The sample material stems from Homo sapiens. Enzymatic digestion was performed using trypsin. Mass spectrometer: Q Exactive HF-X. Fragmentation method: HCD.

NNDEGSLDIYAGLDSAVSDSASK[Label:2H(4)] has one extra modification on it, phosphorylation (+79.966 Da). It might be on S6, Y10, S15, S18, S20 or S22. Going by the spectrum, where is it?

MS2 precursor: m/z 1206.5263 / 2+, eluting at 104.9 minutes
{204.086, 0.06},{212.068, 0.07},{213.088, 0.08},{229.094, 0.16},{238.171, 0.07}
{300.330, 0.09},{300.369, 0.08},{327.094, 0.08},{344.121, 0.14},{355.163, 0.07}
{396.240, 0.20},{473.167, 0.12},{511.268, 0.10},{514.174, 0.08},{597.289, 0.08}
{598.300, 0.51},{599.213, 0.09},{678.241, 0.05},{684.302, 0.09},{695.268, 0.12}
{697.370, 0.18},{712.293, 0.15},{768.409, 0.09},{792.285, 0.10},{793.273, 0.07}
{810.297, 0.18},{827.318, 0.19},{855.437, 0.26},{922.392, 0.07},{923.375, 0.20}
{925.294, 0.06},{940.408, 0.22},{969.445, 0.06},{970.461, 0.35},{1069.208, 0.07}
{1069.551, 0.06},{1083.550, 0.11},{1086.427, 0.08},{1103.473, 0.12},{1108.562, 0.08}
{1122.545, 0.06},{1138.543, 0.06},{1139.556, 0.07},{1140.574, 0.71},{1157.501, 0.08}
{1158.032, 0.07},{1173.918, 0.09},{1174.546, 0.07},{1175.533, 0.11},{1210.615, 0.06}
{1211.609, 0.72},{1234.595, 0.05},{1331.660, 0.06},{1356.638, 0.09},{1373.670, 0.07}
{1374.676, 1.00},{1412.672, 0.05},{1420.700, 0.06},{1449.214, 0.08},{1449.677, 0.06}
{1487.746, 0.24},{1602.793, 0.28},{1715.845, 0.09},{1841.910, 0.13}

The site of modification is S6; the peptide is NNDEGS[Phospho]LDIYAGLDSAVSDSASK[Label:2H(4)]. Fits S6, not Y10: y14 at 1374.676, y15 at 1487.746 and y16 at 1602.793. For y12 at 1140.574, y13 at 1211.609 and y14 at 1374.676, S6 gives a match and placement on S15 gives none. S6 fits y12 at 1140.574, y13 at 1211.609 and y14 at 1374.676; the alternative, S18, fails to.

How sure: 0.99
Fragment ions: 212.068 b2-NH3 | 229.094 b2 | 238.171 y2 | 327.094 b3-NH3 | 344.121 b3 | 396.240 y4 | 473.167 b4 | 511.268 y5 | 598.300 y6 | 599.213 b6-H3PO4 | 697.370 y7 | 712.293 b7-H3PO4 | 768.409 y8 | 827.318 b8-H3PO4 | 855.437 y9 | 925.294 b8 | 940.408 b9-H3PO4 | 970.461 y10 | 1083.550 y11 | 1103.473 b10-H3PO4 | 1140.574 y12 | 1211.609 y13 | 1374.676 y14 | 1487.746 y15 | 1602.793 y16 | 1841.910 y19-H3PO4